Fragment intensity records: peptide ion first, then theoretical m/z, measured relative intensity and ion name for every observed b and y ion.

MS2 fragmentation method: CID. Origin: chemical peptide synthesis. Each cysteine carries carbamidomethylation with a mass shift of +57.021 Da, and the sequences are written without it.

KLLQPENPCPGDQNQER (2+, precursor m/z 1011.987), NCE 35
-----
304.162   0.3 <y2>
355.270   1.8 <b3>
432.220   1.8 <y3>
460.764   0.6 <b8++>
472.215   0.3 <y8++>
483.329   4.3 <b4>
546.263   3.1 <y4>
552.230   0.8 <y9++>
580.382   1.2 <b5>
600.757   2.7 <y10++>
674.322   43.1 <y5>
675.330   8.2 <b12++>
709.424   9.9 <b6>
722.299   0.9 <y12++>
739.359   1.0 <b13++>
770.826   21.5 <y13++>
789.349   4.7 <y6>
796.380   1.6 <b14++>
823.467   16.3 <b7>
834.855   1.7 <y14++>
846.370   2.2 <y7>
860.410   0.5 <b15++>
891.397   3.6 <y15++>
920.520   2.2 <b8>
943.423   45.0 <y8>
1080.551   12.3 <b9>
1103.453   7.3 <y9>
1177.603   0.4 <b10>
1200.506   68.3 <y10>
1234.625   2.1 <b11>
1314.549   20.8 <y11>
1349.652   39.6 <b12>
1443.592   3.8 <y12>
1477.710   2.4 <b13>
1540.645   100.0 <y13>
1591.753   1.5 <b14>
1668.703   5.0 <y14>
1719.812   0.5 <b15>
1781.787   1.5 <y15>
1848.854   4.3 <b16>
1894.871   0.4 <y16>
-----

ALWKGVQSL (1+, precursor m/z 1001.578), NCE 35
-----
347.193   1.1 <y3>
371.208   16.0 <b3>
446.261   0.3 <y4>
499.303   14.4 <b4>
503.282   2.3 <y5>
556.324   18.2 <b5>
631.377   62.6 <y6>
655.393   100.0 <b6>
783.451   74.5 <b7>
817.457   78.8 <y7>
870.483   58.2 <b8>
930.541   1.1 <y8>
-----

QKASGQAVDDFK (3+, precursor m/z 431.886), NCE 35
-----
129.084   4.1 <b2++>
147.113   2.1 <y1>
147.594   2.1 <y2++>
164.603   0.1 <b3++>
205.108   0.2 <y3++>
208.119   0.1 <b4++>
236.629   1.2 <b5++>
257.161   0.8 <b2>
262.621   1.0 <y4++>
294.181   100.0 <y2>
300.659   0.4 <b6++>
409.208   16.2 <y3>
411.703   5.0 <y7++>
415.230   2.4 <b4>
440.214   1.1 <y8++>
443.225   2.8 <b9++>
472.251   7.0 <b5>
483.730   5.2 <y9++>
519.249   8.9 <y10++>
524.235   55.1 <y4>
574.273   1.6 <b11++>
583.296   16.8 <y11++>
600.310   6.0 <b6>
623.304   46.0 <y5>
671.347   8.0 <b7>
694.341   40.1 <y6>
770.416   0.2 <b8>
822.399   0.2 <y7>
879.421   0.3 <y8>
885.442   0.1 <b9>
966.453   0.5 <y9>
1000.469   0.1 <b10>
1037.490   0.1 <y10>
-----

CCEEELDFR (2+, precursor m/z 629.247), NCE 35
-----
175.119   0.1 <y1>
321.069   21.7 <b2>
322.187   100.0 <y2>
340.174   0.2 <y5++>
404.695   0.4 <y6++>
437.214   34.2 <y3>
450.111   20.4 <b3>
469.217   0.5 <y7++>
549.232   4.7 <y8++>
550.298   29.9 <y4>
579.154   16.1 <b4>
679.341   34.7 <y5>
708.196   14.1 <b5>
808.384   41.9 <y6>
821.280   11.5 <b6>
936.307   48.6 <b7>
937.426   75.0 <y7>
1083.376   13.0 <b8>
1097.457   3.9 <y8>
-----

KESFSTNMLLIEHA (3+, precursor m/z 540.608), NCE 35
-----
173.092   0.1 <b3++>
227.114   8.0 <y2>
235.124   1.0 <y4++>
258.145   0.9 <b2>
290.142   0.3 <b5++>
291.666   11.4 <y5++>
345.177   0.8 <b3>
348.208   10.7 <y6++>
356.156   19.2 <y3>
397.688   3.5 <b7++>
413.728   6.8 <y7++>
463.208   19.5 <b8++>
469.241   88.6 <y4>
492.245   4.7 <b4>
519.750   55.2 <b9++>
521.273   4.9 <y9++>
576.292   35.8 <b10++>
579.277   2.6 <b5>
582.325   100.0 <y5>
632.834   14.4 <b11++>
638.324   1.2 <y11++>
680.325   3.8 <b6>
695.409   26.9 <y6>
697.355   18.2 <b12++>
746.361   1.9 <y13++>
765.885   37.2 <b13++>
794.368   8.8 <b7>
826.449   4.1 <y7>
925.408   14.5 <b8>
940.492   0.8 <y8>
1038.492   7.9 <b9>
1128.572   0.1 <y10>
1151.577   1.4 <b10>
1264.661   0.1 <b11>
-----

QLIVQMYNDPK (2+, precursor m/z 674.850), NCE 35
-----
242.150   9.7 <b2>
244.166   42.2 <y2>
355.234   20.5 <b3>
359.193   9.5 <y3>
384.173   0.4 <y6++>
448.203   4.1 <y7++>
454.302   9.8 <b4>
473.235   20.8 <y4>
497.737   18.1 <y8++>
554.279   12.9 <y9++>
582.361   6.7 <b5>
636.299   58.8 <y5>
713.401   9.2 <b6>
767.339   59.1 <y6>
876.465   6.7 <b7>
895.398   100.0 <y7>
990.508   4.2 <b8>
994.466   69.2 <y8>
1105.535   46.5 <b9>
1107.550   38.6 <y9>
1202.587   2.7 <b10>
1220.634   2.8 <y10>
-----

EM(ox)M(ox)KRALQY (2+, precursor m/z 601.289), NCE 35
-----
182.081   5.0 <y1>
277.085   11.0 <b2>
310.140   37.5 <y2>
325.685   0.6 <y5++>
389.732   2.5 <y6++>
423.224   20.3 <y3>
424.121   8.6 <b3>
446.723   42.1 <b7++>
463.250   32.4 <y7++>
494.261   7.9 <y4>
510.752   100.0 <b8++>
552.216   24.5 <b4>
650.362   51.1 <y5>
708.317   18.9 <b5>
778.457   27.0 <y6>
779.354   19.0 <b6>
892.438   67.9 <b7>
925.492   22.2 <y7>
1020.497   3.6 <b8>
1072.528   0.4 <y8>
-----